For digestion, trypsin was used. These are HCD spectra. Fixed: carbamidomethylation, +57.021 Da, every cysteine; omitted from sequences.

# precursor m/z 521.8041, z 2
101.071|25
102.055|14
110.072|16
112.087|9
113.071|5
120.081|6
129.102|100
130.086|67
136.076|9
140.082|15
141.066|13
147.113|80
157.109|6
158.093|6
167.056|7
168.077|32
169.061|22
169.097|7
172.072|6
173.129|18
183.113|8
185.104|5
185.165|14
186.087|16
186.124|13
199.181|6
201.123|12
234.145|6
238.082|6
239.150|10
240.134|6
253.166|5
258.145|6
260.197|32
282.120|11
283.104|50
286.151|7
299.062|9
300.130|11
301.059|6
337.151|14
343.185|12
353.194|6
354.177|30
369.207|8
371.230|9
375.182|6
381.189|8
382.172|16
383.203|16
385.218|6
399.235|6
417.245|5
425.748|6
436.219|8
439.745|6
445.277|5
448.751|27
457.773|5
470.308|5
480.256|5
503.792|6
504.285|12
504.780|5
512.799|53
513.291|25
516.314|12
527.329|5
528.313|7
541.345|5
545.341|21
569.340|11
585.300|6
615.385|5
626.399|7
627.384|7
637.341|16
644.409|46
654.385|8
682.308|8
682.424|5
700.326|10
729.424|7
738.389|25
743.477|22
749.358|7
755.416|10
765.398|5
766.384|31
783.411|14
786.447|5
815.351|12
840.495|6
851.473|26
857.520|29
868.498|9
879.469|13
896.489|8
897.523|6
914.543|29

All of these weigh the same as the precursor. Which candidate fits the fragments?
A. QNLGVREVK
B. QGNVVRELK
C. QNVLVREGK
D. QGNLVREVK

QGNVVRELK, option B.

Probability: 0.99
Explained peaks:
a1	101.07
imm(E)	102.06
imm(R-NH3)	112.09
y1-H2O	129.10
y1-NH3	130.09
y1	147.11
a2	158.09
b2-H2O	168.08
b2-NH3	169.06
int(GN)	172.07
b2	186.09
y2	260.20
b3-H2O	282.12
b3-NH3	283.10
int(RE)	286.15
b3	300.13
y3-H2O	371.23
b4-H2O	381.19
b4-NH3	382.17
b7-H2O 2+	383.20
int(VRE)	385.22
int(REL)	399.24
b8-H2O 2+	439.75
b8 2+	448.75
y8 2+	457.77
b5-H2O	480.26
parent-H2O 2+	512.80
parent-NH3 2+	513.29
y4-H2O	527.33
y4-NH3	528.31
y4	545.34
y5-H2O	626.40
y5-NH3	627.38
b6-NH3	637.34
y5	644.41
y6	743.48
a7	755.42
b7-H2O	765.40
b7-NH3	766.38
b7	783.41
y7-NH3	840.50
y7	857.52
a8	868.50
b8-NH3	879.47
b8	896.49
y8-NH3	897.52
y8	914.54